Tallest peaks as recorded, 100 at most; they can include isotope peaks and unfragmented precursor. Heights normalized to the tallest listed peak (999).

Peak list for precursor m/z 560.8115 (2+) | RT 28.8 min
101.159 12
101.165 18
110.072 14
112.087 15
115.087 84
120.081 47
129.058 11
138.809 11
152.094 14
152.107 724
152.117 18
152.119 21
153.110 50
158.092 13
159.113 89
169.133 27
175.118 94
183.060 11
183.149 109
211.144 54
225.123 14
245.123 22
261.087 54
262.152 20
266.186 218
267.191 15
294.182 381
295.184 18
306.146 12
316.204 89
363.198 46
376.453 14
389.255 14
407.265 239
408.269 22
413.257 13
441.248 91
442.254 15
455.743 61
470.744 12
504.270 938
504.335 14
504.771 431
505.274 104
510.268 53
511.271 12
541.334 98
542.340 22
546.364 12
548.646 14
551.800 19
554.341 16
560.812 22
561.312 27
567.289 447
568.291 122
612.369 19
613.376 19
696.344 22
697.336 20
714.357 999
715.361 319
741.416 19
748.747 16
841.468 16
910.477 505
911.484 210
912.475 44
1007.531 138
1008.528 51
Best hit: LPK(cr)FGFTSR
Estimated confidence: 99%
Chemical formula: C54H81N13O13 | Calculated monoisotopic mass: 1119.6077 Da | Explained intensity: 79% | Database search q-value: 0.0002 | Order taken from the database: none
Peak annotations: y1 at 175.118; y2 at 262.152; y3 at 363.198; y4 at 510.268; y5 at 567.289; y6 at 714.357; y7 at 910.477; y7²⁺ at 455.743; y8 at 1007.531; y8²⁺ at 504.270; b2 at 211.144; b3 at 407.265; y1-NH3 at 158.092; y2-NH3 at 245.123; y6-H2O at 696.344; y6-NH3 at 697.336; b3-H2O at 389.255; b7-H2O at 841.468; a2 at 183.149; prec-H2O²⁺ at 551.800; prec²⁺ at 560.812; internal PK(cr)-CO at 266.186; internal PK(cr) at 294.182; internal GFT at 306.146; internal PK(cr)F at 441.248; Imm-R-NH3 at 112.087; Imm-F at 120.081; internal PK(cr)-CO isotope at 267.191; internal PK(cr) isotope at 295.184; b3 isotope at 408.269; internal PK(cr)F isotope at 442.254; y8²⁺ isotope at 504.771; y8²⁺ 2nd isotope at 505.274; y4 isotope at 511.271; prec²⁺ isotope at 561.312; y5 isotope at 568.291; y6 isotope at 715.361; y7 isotope at 911.484; y8 isotope at 1008.528

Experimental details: Sample from Escherichia coli. The digest was prepared with trypsin. The instrument in this experiment was Q Exactive; ions were fragmented by HCD.